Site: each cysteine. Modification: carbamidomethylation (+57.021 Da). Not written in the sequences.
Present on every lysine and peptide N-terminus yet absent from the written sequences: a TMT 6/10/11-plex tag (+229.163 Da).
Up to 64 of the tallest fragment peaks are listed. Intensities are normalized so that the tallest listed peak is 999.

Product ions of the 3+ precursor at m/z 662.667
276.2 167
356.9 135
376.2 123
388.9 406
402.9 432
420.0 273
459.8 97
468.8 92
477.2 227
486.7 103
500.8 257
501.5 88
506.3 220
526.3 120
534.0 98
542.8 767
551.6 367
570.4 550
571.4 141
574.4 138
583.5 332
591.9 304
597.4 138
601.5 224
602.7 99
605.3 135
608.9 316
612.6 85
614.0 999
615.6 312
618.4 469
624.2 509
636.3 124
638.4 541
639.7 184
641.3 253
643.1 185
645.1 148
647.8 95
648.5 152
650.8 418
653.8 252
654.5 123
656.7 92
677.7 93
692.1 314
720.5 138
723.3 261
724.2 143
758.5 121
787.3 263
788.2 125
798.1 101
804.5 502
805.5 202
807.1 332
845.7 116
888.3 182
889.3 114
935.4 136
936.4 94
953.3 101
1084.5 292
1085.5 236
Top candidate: VLQPHPVTPS[+79.9663]DTETR
Est. probability: 80%
Competing matches: VLQPHPVT[+79.9663]PSDTETR (prob. 15%); VLQPHPVTPSDT[+79.9663]ETR (prob. 5%)
Organism: Homo sapiens
Observed mass: 1984.979 Da
Fragment ions (top candidate):
y2 276.2
b5++ 402.9
b7++ 500.8
y4 506.3
b8++ 551.6
b3 570.4
b3 isotope 571.4
y10++ 591.9
parent-H2O+++ 656.7
b11-H3PO4++ 692.1
b5 804.5
b5 isotope 805.5
b13-H3PO4++ 807.1

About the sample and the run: Source organism: Homo sapiens. Recorded for this sample: strain: HEK293T; material: cells; extract: phosphopeptide enrichment (Fe-NTA); fraction: 5. enzyme=trypsin. Tandem mass spectra were obtained on Orbitrap Fusion Lumos by means of CID fragmentation. Fragment masses are of low resolution, good to about 0.5 m/z.